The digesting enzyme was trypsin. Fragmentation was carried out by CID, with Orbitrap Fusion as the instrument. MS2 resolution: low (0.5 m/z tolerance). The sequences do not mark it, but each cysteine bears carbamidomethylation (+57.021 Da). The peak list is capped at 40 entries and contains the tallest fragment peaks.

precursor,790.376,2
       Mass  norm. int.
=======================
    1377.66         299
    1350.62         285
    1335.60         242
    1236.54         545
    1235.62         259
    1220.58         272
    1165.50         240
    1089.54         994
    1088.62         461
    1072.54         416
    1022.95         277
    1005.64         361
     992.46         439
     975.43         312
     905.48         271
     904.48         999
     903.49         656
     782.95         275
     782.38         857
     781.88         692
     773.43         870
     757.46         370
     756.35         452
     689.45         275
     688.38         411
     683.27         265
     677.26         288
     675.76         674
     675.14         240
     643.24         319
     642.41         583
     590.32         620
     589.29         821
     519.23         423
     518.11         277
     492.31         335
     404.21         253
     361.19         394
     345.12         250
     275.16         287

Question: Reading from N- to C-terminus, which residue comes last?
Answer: Lysine, K.

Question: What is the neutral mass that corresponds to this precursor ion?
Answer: Mass (neutral) 1578.737 Da, computed as (m/z − 1.00728) × 2.

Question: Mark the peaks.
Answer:
- 275.16: y3 +AGK
- 404.21: y4 +E
- 518.11: y5 +N
- 589.29: y6 +A
- 688.38: y7 +V
- 903.49: y9 +SQ
- 1088.62: y11 +GQ
- 1235.62: y12 +F
- 345.12: b3 +VMN
- 492.31: b4 +F
- 677.26: b6 +GQ

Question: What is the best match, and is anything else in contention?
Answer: VMNFGQSQVANEAGK, 99%

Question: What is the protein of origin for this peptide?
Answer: Uncharacterized protein (AB1Y20_004048, A0AB34J6B8), residues 47 to 61.

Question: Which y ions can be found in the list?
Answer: y3, y4, y5, y6, y7, y9, y11 and y12.

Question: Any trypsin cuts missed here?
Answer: No missed cleavages.

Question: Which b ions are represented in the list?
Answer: b3, b4 and b6.